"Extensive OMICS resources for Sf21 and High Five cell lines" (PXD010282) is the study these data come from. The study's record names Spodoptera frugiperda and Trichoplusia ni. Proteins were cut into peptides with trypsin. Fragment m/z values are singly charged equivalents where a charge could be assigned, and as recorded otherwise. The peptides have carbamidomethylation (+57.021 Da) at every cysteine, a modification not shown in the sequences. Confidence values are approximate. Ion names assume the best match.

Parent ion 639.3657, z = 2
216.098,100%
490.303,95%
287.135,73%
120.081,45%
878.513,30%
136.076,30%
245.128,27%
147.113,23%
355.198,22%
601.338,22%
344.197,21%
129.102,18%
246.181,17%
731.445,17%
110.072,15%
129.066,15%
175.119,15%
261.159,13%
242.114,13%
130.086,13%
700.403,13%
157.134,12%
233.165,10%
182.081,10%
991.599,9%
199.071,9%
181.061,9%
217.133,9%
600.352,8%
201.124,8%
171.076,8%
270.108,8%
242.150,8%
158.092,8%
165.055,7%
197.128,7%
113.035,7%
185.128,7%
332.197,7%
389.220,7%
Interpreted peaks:
120.081 imm. F
129.102 y1-H2O
130.086 y1-NH3
147.113 y1
157.134 internal AL-CO
185.128 internal AL
199.071 b2-NH3
216.098 b2
217.133 internal PF-CO
233.165 internal LF-CO
242.150 internal LQ
245.128 internal PF
246.181 y2
261.159 internal LF
270.108 b3-NH3
287.135 b3
332.197 internal ALF
344.197 internal PFV
389.220 internal FLQ
490.303 y4
601.338 y5-NH3
731.445 y6
878.513 y7
991.599 y8
Match: TNALFLQPFVK [0.99]
Chemical formula: C62H96N14O15
Monoisotopic mass: 1276.7180 Da
Error: -0.9 ppm
Explained intensity: 75%
Bond coverage: 7 of 10
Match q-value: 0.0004
Precursor neutral mass: 1276.717 Da
Stretches of unproven order: T1-N2, L6-Q7, P8-F9